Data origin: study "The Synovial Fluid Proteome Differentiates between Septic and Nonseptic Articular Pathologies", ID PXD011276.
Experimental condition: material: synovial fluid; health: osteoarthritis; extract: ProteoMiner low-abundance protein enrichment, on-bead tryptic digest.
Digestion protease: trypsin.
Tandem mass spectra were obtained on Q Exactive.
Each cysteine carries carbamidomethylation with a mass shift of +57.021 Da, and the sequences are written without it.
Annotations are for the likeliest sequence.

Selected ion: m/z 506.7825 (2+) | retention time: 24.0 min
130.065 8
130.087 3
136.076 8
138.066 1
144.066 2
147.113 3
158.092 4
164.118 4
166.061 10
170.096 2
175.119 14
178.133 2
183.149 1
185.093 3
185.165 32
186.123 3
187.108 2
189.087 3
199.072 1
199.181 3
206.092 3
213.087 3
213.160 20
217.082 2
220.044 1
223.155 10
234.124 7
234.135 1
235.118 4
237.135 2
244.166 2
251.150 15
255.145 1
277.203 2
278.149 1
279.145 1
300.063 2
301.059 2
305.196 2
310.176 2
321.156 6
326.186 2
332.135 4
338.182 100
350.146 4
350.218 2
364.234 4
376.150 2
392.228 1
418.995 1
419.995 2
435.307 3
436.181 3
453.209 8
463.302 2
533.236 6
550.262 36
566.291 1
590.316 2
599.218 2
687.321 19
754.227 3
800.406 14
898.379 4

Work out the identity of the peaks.
136.076 -> immonium Y, 158.092 -> y1-NH3, 175.119 -> y1, 185.093 -> internal-PD-CO, 185.165 -> a2, 213.087 -> internal-PD, 213.160 -> b2, 223.155 -> internal-IH-CO, 235.118 -> internal-HP, 251.150 -> internal-IH, 321.156 -> y2-NH3, 338.182 -> y2, 350.146 -> internal-HPD, 364.234 -> internal-IIH, 376.150 -> internal-PDY, 435.307 -> a4, 436.181 -> y3-NH3, 453.209 -> y3, 463.302 -> b4, 533.236 -> y4-NH3, 550.262 -> y4, 687.321 -> y5, 800.406 -> y6

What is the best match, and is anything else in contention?
VIIHPDYR
Est. probability: 99%

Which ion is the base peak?
m/z 338.182: y2, the last 2 residues (YR), charge 1+.